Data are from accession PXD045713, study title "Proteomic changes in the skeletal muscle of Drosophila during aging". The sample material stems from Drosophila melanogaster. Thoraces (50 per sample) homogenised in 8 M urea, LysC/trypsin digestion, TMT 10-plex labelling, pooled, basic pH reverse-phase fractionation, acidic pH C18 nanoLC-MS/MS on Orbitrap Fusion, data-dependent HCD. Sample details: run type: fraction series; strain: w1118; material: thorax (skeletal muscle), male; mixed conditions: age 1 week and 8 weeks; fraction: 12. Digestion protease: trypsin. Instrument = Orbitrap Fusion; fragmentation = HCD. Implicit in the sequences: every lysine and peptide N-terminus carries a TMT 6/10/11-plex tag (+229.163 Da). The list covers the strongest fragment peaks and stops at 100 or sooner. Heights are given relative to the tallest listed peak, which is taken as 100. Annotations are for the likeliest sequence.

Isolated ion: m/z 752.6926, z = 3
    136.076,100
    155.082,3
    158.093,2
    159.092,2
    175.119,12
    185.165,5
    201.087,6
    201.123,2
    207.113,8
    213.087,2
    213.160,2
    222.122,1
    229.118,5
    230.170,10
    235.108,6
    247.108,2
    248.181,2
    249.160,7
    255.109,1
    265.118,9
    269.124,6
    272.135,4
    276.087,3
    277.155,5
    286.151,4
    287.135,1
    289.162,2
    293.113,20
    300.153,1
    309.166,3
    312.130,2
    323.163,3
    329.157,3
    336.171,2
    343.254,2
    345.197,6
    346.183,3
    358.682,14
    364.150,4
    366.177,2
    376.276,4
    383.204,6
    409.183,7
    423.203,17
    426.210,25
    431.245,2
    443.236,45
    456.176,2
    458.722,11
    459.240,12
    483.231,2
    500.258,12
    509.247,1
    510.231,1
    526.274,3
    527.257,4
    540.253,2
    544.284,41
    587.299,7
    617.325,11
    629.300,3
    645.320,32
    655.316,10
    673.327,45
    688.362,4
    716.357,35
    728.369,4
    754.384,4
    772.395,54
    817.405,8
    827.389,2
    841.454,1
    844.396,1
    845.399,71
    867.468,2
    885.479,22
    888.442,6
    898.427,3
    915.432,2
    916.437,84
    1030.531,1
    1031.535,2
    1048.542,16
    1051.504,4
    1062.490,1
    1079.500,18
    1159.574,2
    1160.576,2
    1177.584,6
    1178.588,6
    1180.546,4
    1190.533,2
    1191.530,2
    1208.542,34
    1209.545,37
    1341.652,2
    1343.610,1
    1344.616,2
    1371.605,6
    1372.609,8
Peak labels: 175.119 y1+; 289.162 y2+; 346.183 y3+; 443.236 y4+; 222.122 y4++; 544.284 y5+; 673.327 y6+; 772.395 y7+; 885.479 y8+; 1048.542 y9+; 1177.584 y10+; 345.197 b1+; 459.240 b2+; 645.320 b3+; 716.357 b4+; 845.399 b5+; 916.437 b6+; 1079.500 b7+; 1208.542 b8+; 1371.605 b9+; 158.093 y1-NH3+; 272.135 y2-NH3+; 329.157 y3-NH3+; 426.210 y4-NH3+; 526.274 y5-H2O+; 527.257 y5-NH3+; 655.316 y6-H2O+; 754.384 y7-H2O+; 867.468 y8-H2O+; 1030.531 y9-H2O+; 1159.574 y10-H2O+; 827.389 b5-H2O+; 898.427 b6-H2O+; 1190.533 b8-H2O+; 431.245 a2+; 617.325 a3+; 688.362 a4+; 817.405 a5+; 888.442 a6+; 1051.504 a7+; 1180.546 a8+; 1343.610 a9+; 155.082 internal PG; 185.165 internal LV-CO; 201.087 internal AE; 201.123 internal VE-CO; 207.113 internal AY-CO; 213.160 internal LV; 229.118 internal VE; 235.108 internal AY; 249.160 internal YL-CO; 265.118 internal YE-CO; 269.124 internal PGN; 277.155 internal YL; 293.113 internal YE; 364.150 internal EAY; 456.176 internal YEY; 136.076 immonium Y; 159.092 immonium W; 230.170 cleaved tag; 1031.535 y9-H2O+ 13C; 1160.576 y10-H2O+ 13C; 1178.588 y10+ 13C; 1191.530 b8-H2O+ 13C; 1209.545 b8+ 13C; 1344.616 a9+ 13C; 1372.609 b9+ 13C
Ranking: {"DNWAEAYEYLVETPGNR": "90%"}
Mods: only the fixed ones; Elemental formula: C98[13C]4H147N24[15N]O33; Theoretical neutral mass: 2255.0698 Da; Mass error: -6.1 ppm; Explained intensity: 88%; Bonds covered: 16 of 16; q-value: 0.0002; Order not shown by the fragments: none